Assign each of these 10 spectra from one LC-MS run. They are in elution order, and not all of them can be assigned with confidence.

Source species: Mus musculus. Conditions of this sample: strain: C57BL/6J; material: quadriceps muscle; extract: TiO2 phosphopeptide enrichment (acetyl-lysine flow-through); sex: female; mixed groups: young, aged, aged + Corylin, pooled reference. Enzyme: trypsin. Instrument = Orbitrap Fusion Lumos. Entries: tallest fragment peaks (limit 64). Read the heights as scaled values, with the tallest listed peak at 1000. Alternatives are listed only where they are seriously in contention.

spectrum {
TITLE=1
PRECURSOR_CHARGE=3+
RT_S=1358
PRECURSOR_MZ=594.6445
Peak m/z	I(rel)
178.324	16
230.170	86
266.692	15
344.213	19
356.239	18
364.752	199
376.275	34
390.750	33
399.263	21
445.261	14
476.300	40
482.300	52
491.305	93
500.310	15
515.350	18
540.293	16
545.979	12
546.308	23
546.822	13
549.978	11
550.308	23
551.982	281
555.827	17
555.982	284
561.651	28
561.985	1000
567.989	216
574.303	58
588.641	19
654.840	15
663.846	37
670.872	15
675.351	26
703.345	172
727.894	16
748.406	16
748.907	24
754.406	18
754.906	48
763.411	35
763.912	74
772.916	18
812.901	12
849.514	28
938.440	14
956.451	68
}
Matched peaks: 376.28 is y1, 266.69 is y2 2+, 364.75 is y4 2+, 540.29 is y7 2+, 344.21 is b1, 445.26 is b2, 574.30 is b3, 703.35 is b4, 515.35 is y2-NH3, 356.24 is y4-NH3 2+, 399.26 is y5-H3PO4 2+, 491.31 is y7-H3PO4 2+, 555.83 is y8-H3PO4 2+, 670.87 is y10-H3PO4 2+, 956.45 is b7-H3PO4, 654.84 is b10-H3PO4 2+, 546.31 is a3, 675.35 is a4, 561.99 is precursor-H3PO4 3+, 588.64 is precursor-H2O 3+, 230.17 is intact tag
Top candidate: (tmt)-NTEEPSS(ph)PVRK(tmt)
Estimated confidence: fairly confident

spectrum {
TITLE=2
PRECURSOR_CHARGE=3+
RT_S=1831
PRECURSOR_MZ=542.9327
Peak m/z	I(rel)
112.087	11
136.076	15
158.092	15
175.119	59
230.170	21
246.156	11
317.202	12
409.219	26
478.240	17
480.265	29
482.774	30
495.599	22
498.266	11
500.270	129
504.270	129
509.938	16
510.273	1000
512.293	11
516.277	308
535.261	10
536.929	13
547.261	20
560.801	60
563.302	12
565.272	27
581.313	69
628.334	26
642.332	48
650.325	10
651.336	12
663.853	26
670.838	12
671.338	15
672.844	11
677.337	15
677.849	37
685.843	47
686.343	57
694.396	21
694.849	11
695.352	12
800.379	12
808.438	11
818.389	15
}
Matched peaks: 175.12 is y1, 246.16 is y2, 409.22 is y3, 317.20 is b1, 480.27 is b2, 581.31 is b3, 694.40 is b4, 808.44 is b5, 482.77 is b6 2+, 158.09 is y1-NH3, 478.24 is y4-H3PO4, 565.27 is y5-H3PO4, 563.30 is b3-H2O, 560.80 is b8-H3PO4 2+, 642.33 is b9-H3PO4 2+, 677.85 is b10-H3PO4 2+, 510.27 is precursor-H3PO4 3+, 536.93 is precursor-H2O 3+, 112.09 is imm(R-NH3), 136.08 is imm(Y), 230.17 is intact tag
Top candidate: (tmt)-SYTLNRSS(ph)YAR
Estimated confidence: leaning
Also possible: (tmt)-SYTLNRS(ph)SYAR [doubtful]

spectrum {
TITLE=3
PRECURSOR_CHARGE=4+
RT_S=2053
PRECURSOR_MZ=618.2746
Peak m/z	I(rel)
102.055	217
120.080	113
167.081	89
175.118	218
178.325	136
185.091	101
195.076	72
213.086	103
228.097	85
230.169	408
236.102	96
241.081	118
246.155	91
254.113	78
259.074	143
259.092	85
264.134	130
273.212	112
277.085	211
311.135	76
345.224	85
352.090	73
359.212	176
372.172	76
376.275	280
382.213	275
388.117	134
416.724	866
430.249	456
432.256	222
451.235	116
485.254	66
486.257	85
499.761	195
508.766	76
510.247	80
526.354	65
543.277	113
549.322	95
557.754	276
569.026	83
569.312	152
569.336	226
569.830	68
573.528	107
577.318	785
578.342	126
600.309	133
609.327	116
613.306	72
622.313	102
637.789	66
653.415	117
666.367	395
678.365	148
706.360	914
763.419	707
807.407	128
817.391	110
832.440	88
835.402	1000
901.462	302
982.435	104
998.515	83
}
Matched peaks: 175.12 is y1, 246.16 is y2, 345.22 is y3, 432.26 is y4, 569.31 is y5, 666.37 is y6, 763.42 is y7, 382.21 is y7 2+, 557.75 is y10 2+, 372.17 is y10 3+, 359.21 is b1, 430.25 is b2, 577.32 is b3, 706.36 is b4, 835.40 is b5, 982.44 is b6, 832.44 is y8-H3PO4, 416.72 is y8-H3PO4 2+, 508.77 is y10-H3PO4 2+, 817.39 is b5-H2O, 549.32 is a3, 678.37 is a4, 807.41 is a5, 167.08 is SP-H2O internal, 185.09 is SP internal, 241.08 is EE-H2O internal, 259.07 is EM(ox)-H2O internal, 259.09 is EE internal, 277.09 is EM(ox) internal, 352.09 is PSS(ph) internal, 102.06 is imm(E), 120.08 is imm(F), 230.17 is intact tag
Top candidate: (tmt)-EAFEEM(ox)EGTSPSS(ph)PPHSVAR
Estimated confidence: confident

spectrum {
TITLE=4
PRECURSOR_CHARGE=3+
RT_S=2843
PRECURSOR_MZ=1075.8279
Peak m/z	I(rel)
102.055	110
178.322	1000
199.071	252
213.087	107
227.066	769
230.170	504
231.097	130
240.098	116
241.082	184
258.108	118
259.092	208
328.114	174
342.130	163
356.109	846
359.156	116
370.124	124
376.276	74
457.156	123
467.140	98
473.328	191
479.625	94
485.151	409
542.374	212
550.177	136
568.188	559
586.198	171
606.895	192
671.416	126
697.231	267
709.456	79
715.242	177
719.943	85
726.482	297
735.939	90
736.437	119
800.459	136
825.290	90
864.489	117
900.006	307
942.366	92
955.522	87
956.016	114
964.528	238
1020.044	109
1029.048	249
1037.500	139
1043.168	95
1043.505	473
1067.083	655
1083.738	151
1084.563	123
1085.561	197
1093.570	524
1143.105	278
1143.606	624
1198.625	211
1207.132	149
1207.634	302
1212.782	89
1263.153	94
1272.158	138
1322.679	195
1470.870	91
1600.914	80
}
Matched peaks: 376.28 is y1, 473.33 is y2, 726.48 is y4, 1083.74 is y5, 542.37 is y5 2+, 1212.78 is y6, 606.90 is y6 2+, 671.42 is y7 2+, 1470.87 is y8, 735.94 is y8 2+, 800.46 is y9 2+, 864.49 is y10 2+, 900.01 is y11 2+, 964.53 is y12 2+, 1029.05 is y13 2+, 1093.57 is y14 2+, 1143.11 is y15 2+, 1207.13 is y16 2+, 709.46 is y4-NH3, 955.52 is y12-H2O 2+, 956.02 is y12-NH3 2+, 1020.04 is y13-H2O 2+, 1084.56 is y14-H2O 2+, 1198.63 is y16-NH3 2+, 1263.15 is y17-NH3 2+, 227.07 is b2-H3PO4, 356.11 is b3-H3PO4, 485.15 is b4-H3PO4, 586.20 is b5-H3PO4, 715.24 is b6-H3PO4, 942.37 is b8-H3PO4, 1043.17 is precursor-H3PO4 3+, 213.09 is ET-H2O internal, 231.10 is ET internal, 240.10 is EQ-H2O internal, 241.08 is EE-H2O internal, 258.11 is EQ internal, 259.09 is EE internal, 359.16 is TEQ internal, 102.06 is imm(E), 230.17 is intact tag, 736.44 is y8 2+ M+1, 1143.61 is y15 2+ M+1, 1207.63 is y16 2+ M+1
Top candidate: (ac)-S(ph)DEETEQVEEEAQEEEEK(tmt)PRPK(tmt)
Estimated confidence: confident

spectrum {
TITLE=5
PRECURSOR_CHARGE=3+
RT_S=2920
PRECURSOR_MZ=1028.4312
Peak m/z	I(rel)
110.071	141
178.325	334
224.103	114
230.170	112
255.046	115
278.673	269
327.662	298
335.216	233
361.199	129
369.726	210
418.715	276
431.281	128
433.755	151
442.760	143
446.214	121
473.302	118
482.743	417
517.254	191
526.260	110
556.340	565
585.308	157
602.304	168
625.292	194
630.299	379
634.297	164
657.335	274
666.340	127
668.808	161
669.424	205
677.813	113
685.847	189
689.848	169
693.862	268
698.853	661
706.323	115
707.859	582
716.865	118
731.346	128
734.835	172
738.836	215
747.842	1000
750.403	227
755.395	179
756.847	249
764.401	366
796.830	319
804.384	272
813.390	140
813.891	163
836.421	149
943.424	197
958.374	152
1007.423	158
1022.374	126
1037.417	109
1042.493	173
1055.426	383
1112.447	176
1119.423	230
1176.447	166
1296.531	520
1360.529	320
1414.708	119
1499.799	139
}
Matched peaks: 255.05 is y2, 1022.37 is y9, 1119.42 is y10, 1176.45 is y11, 1360.53 is y13, 473.30 is b2, 327.66 is b3 2+, 958.37 is y9-CH4SO, 1055.43 is y10-CH4SO, 1112.45 is y11-CH4SO, 1296.53 is y13-CH4SO, 556.34 is b3-H3PO4, 278.67 is b3-H3PO4 2+, 669.42 is b4-H3PO4, 335.22 is b4-H3PO4 2+, 836.42 is b5-H3PO4, 418.72 is b5-H3PO4 2+, 482.74 is b6-H3PO4 2+, 526.26 is b7-H3PO4 2+, 634.30 is b9-H3PO4 2+, 677.81 is b10-H3PO4 2+, 706.32 is b11-H3PO4 2+, 756.85 is b12-H3PO4 2+, 796.83 is b12-H2O 2+, 813.39 is b13-H3PO4 2+, 110.07 is imm(H), 230.17 is intact tag, 813.89 is b13-H3PO4 2+ M+1
Top candidate: (tmt)-SRT(ph)LS(ph)QSSESGTLPSGPPGHTM(ox)EVSC(mmts)
Estimated confidence: fairly confident
Also possible: (tmt)-S(ph)RTLS(ph)QSSESGTLPSGPPGHTM(ox)EVSC(mmts) [doubtful]

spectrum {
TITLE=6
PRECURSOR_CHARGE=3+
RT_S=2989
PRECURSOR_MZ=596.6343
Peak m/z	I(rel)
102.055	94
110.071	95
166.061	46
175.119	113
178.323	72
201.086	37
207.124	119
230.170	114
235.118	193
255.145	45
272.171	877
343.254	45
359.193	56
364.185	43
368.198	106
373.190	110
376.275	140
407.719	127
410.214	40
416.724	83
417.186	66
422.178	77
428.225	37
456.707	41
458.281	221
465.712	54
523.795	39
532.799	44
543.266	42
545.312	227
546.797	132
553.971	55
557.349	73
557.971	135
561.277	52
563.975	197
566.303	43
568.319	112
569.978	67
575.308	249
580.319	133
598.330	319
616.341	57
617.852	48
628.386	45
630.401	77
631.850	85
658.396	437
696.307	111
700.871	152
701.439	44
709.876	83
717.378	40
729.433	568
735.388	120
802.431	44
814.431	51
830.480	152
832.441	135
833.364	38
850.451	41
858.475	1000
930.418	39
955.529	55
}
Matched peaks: 175.12 is y1, 272.17 is y2, 696.31 is y6, 833.36 is y7, 417.19 is y7 2+, 930.42 is y8, 465.71 is y8 2+, 343.25 is b1, 458.28 is b2, 545.31 is b3, 658.40 is b4, 729.43 is b5, 858.48 is b6, 955.53 is b7, 546.80 is b8 2+, 575.31 is b9 2+, 631.85 is b10 2+, 255.15 is y2-NH3, 428.23 is y4-H3PO4, 598.33 is y6-H3PO4, 735.39 is y7-H3PO4, 368.20 is y7-H3PO4 2+, 832.44 is y8-H3PO4, 416.72 is y8-H3PO4 2+, 456.71 is y8-H2O 2+, 566.30 is b9-H2O 2+, 709.88 is b12-H3PO4 2+, 630.40 is a4, 701.44 is a5, 830.48 is a6, 563.98 is precursor-H3PO4 3+, 201.09 is AE internal, 207.12 is PH-CO internal, 235.12 is PH internal, 102.06 is imm(E), 110.07 is imm(H), 230.17 is intact tag
Top candidate: (tmt)-LDSLAEPHGLSS(ph)PR
Estimated confidence: fairly confident

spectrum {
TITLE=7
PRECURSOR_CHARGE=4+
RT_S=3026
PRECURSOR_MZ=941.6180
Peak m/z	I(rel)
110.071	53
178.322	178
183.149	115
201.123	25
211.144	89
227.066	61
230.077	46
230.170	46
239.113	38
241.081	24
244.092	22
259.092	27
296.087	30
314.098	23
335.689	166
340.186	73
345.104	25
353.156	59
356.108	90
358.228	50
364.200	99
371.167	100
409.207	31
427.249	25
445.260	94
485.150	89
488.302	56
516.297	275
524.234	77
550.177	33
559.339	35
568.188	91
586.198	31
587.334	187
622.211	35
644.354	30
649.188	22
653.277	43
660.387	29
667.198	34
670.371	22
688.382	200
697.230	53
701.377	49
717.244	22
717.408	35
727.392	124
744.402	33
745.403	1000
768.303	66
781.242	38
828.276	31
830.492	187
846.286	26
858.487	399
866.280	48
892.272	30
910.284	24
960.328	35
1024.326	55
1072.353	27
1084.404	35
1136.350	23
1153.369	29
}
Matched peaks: 371.17 is y3, 667.20 is y5, 781.24 is y6, 910.28 is y7, 1024.33 is y8, 1153.37 is y9, 358.23 is b2, 445.26 is b3, 516.30 is b4, 587.33 is b5, 688.38 is b6, 745.40 is b7, 858.49 is b8, 353.16 is y3-H2O, 649.19 is y5-H2O, 717.24 is y6-CH4SO, 846.29 is y7-CH4SO, 892.27 is y7-H2O, 960.33 is y8-CH4SO, 1136.35 is y9-NH3, 568.19 is y9-H2O 2+, 427.25 is b3-H2O, 670.37 is b6-H2O, 727.39 is b7-H2O, 488.30 is a4, 559.34 is a5, 660.39 is a6, 717.41 is a7, 830.49 is a8, 183.15 is IP-CO internal, 211.14 is IP internal, 230.08 is ND internal, 239.11 is HT internal, 244.09 is EN internal, 340.19 is PLE internal, 345.10 is DND internal, 622.21 is PLES(ph)D internal, 110.07 is imm(H), 230.17 is intact tag
Top candidate: (tmt)-GASAATGIPLES(ph)DEDSNDNDNDLENENC(mmts)M(ox)HTN
Estimated confidence: tentative
Also possible: (tmt)-GASAATGIPLESDEDS(ph)NDNDNDLENENC(mmts)M(ox)HTN [tentative]

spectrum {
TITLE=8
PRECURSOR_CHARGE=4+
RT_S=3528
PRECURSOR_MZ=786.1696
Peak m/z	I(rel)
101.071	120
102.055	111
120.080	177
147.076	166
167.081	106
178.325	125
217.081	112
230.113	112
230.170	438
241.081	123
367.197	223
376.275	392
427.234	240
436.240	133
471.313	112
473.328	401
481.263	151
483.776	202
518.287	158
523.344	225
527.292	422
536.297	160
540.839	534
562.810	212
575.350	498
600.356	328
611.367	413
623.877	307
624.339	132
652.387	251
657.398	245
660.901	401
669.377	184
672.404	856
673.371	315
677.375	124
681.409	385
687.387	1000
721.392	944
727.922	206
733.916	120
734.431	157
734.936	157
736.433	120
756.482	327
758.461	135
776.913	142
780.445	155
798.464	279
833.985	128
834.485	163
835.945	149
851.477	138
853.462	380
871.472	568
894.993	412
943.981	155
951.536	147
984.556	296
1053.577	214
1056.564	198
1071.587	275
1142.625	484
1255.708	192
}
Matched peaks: 376.28 is y1, 473.33 is y2, 756.48 is y5, 540.84 is y8 2+, 624.34 is y9 2+, 721.39 is y11 2+, 481.26 is y11 3+, 835.95 is y13 2+, 943.98 is y15 2+, 471.31 is b2, 600.36 is b3, 687.39 is b4, 871.47 is b6, 984.56 is b7, 1071.59 is b8, 1142.63 is b9, 1255.71 is b10, 575.35 is y9-H3PO4 2+, 623.88 is y10-H3PO4 2+, 672.40 is y11-H3PO4 2+, 736.43 is y12-H3PO4 2+, 776.91 is y12-NH3 2+, 851.48 is y14-H3PO4 2+, 894.99 is y15-H3PO4 2+, 951.54 is y16-H3PO4 2+, 669.38 is b4-H2O, 853.46 is b6-H2O, 1053.58 is b8-H2O, 217.08 is ES internal, 230.11 is TQ internal, 101.07 is imm(Q), 102.06 is imm(E), 230.17 is intact tag
Top candidate: (tmt)-LQESPSLSALSETQPPS(ph)PARPSVPK(tmt)
Estimated confidence: confident

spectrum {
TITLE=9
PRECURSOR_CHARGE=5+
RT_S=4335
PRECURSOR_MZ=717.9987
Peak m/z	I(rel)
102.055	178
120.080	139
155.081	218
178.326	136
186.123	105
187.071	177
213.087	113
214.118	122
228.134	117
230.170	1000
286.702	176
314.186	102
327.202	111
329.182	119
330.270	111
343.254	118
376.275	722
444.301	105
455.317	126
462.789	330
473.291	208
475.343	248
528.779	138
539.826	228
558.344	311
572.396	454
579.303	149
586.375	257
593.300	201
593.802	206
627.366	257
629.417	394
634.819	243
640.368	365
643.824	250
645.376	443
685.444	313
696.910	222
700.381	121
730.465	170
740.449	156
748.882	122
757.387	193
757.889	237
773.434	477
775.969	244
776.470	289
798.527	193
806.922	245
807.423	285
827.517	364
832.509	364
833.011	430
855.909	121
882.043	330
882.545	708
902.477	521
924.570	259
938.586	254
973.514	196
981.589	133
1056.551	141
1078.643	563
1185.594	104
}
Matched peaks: 376.28 is y1, 475.34 is y2, 572.40 is y3, 286.70 is y3 2+, 629.42 is y4, 730.47 is y5, 827.52 is y6, 924.57 is y7, 462.79 is y7 2+, 981.59 is y8, 1078.64 is y9, 539.83 is y9 2+, 775.97 is y11 2+, 832.51 is y12 2+, 882.04 is y13 2+, 938.59 is y14 2+, 343.25 is b1, 444.30 is b2, 558.34 is b3, 645.38 is b4, 773.43 is b6, 902.48 is b7, 973.51 is b8, 627.37 is b4-H2O, 1056.55 is b9-H3PO4, 1185.59 is b10-H3PO4, 155.08 is PG internal, 186.12 is NV-CO internal, 187.07 is GE internal, 214.12 is NV internal, 228.13 is LN internal, 327.20 is LNV internal, 329.18 is TLN internal, 455.32 is K(tmt)P internal, 473.29 is DK(tmt) internal, 586.38 is LDK(tmt) internal, 685.44 is VLDK(tmt) internal, 102.06 is imm(E), 230.17 is intact tag, 776.47 is y11 2+ M+1, 833.01 is y12 2+ M+1
Top candidate: (tmt)-LTNSAGEAT(ph)ETLNVIVLDK(tmt)PGPPTGPVK(tmt)
Estimated confidence: fairly confident

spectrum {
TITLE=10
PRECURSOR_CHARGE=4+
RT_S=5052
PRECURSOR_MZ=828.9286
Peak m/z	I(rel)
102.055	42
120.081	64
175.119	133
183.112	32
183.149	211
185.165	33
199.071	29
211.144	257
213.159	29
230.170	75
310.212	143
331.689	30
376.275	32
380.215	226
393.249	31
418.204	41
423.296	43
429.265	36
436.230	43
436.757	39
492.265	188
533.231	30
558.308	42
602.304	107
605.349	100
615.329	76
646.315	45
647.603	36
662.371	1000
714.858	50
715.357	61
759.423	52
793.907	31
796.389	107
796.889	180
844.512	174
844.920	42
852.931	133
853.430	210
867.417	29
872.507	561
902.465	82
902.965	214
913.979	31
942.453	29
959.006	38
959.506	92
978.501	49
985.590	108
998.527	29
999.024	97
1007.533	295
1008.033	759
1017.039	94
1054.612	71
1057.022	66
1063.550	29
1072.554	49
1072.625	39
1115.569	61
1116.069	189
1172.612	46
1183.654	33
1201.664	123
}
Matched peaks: 175.12 is y1, 436.23 is y3, 492.27 is b2, 605.35 is b3, 662.37 is b4, 759.42 is b5, 872.51 is b6, 985.59 is b7, 1072.63 is b8, 1201.66 is b9, 602.30 is y5-H3PO4, 1072.55 is y9-H3PO4, 714.86 is y12-H3PO4 2+, 796.39 is y13-H3PO4 2+, 852.93 is y14-H3PO4 2+, 902.47 is y15-H3PO4 2+, 942.45 is y15-H2O 2+, 959.01 is y16-H3PO4 2+, 1007.53 is y17-H3PO4 2+, 1115.57 is y19-H3PO4 2+, 1054.61 is b8-H2O, 1183.65 is b9-H2O, 844.51 is a6, 183.15 is PL-CO internal, 185.17 is LV-CO internal, 211.14 is PL internal, 213.16 is LV internal, 310.21 is PLV internal, 423.30 is PLVL internal, 102.06 is imm(E), 120.08 is imm(F), 230.17 is intact tag, 715.36 is y12-H3PO4 2+ M+1, 796.89 is y13-H3PO4 2+ M+1, 853.43 is y14-H3PO4 2+ M+1
Top candidate: (tmt)-FDLGPLLSEPLVLYNQNLSNRPS(ph)FNR
Estimated confidence: fairly confident
Also possible: (tmt)-FDLGPLLSEPLVLYNQNLS(ph)NRPSFNR [doubtful]